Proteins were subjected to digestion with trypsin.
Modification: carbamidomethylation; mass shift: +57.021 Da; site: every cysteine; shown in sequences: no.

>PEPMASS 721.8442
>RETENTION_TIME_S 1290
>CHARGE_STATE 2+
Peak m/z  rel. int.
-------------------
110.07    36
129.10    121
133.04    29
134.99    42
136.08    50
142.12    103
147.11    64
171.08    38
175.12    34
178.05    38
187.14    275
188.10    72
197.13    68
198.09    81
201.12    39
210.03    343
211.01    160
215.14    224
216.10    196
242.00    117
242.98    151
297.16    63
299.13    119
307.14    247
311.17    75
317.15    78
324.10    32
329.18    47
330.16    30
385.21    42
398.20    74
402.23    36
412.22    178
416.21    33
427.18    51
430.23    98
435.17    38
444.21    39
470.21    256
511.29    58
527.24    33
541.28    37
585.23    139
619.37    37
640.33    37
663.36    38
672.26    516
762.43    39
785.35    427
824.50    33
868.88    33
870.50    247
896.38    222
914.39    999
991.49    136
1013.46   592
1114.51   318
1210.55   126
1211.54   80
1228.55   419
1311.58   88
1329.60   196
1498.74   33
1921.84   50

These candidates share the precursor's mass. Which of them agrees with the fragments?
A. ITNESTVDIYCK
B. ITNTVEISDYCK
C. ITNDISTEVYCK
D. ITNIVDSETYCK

B, which is ITNTVEISDYCK. Matched ions (b and y): 8 for A, 14 for B, 9 for C and 8 for D.

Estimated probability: 0.99
Fragment matches: 147.11 y1, 307.14 y2, 470.21 y3, 585.23 y4, 672.26 y5, 785.35 y6, 914.39 y7, 1013.46 y8, 1114.51 y9, 1228.55 y10, 1329.60 y11, 215.14 b2, 329.18 b3, 430.23 b4, 129.10 y1-H2O, 896.38 y7-H2O, 1210.55 y10-H2O, 1311.58 y11-H2O, 197.13 b2-H2O, 311.17 b3-H2O, 412.22 b4-H2O, 511.29 b5-H2O, 640.33 b6-H2O, 187.14 a2, 402.23 a4, 188.10 internal TN-CO, 198.09 internal TN-H2O, 201.12 internal TV, 216.10 internal TN, 299.13 internal TNT-H2O, 317.15 internal TNT, 324.10 internal YC, 330.16 internal TVE, 416.21 internal TNTV, 444.21 internal NTVE, 133.04 Imm-C(cam), 136.08 Imm-Y